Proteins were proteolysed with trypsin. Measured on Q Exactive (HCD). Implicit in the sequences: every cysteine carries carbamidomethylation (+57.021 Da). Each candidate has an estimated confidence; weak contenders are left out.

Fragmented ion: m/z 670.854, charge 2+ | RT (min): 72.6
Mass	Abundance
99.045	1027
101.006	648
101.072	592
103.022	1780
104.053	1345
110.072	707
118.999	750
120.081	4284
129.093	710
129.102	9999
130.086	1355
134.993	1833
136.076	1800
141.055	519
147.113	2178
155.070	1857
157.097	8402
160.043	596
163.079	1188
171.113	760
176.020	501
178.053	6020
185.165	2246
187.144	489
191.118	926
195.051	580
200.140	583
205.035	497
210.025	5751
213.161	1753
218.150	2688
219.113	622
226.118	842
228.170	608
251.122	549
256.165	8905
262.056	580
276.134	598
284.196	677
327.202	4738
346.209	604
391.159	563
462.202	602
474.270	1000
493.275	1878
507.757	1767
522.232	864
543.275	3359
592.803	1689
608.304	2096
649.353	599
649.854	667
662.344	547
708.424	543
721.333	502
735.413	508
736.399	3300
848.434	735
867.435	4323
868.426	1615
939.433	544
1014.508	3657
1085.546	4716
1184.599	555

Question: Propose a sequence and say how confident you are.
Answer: [+43.0058]-LVAFMKDFQAK (90%)

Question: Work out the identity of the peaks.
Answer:
129.10	a1+
256.17	b2+
157.10	b1+
327.20	b3+
1085.55	y9+
867.44	y7+
120.08	imm F
1014.51	y8+
543.28	y9++
736.40	y6+
218.15	y2+
147.11	y1+
608.30	y5+
493.28	y4+
507.76	y8++
130.09	y1-NH3+
104.05	imm M
474.27	b4+
191.12	internal AF-CO
171.11	internal VA
848.43	b7+
219.11	internal AF
228.17	a2+
346.21	y3+
462.20	internal DFQA
276.13	internal FQ
101.07	imm Q
200.14	y2-H2O+
391.16	internal DFQ
662.34	precursor-NH3++

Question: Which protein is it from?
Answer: Phosphoserine aminotransferase 1, chloroplastic (PSAT1, Q96255), residues 418 to 428; it is shared, with other genes numbering 2.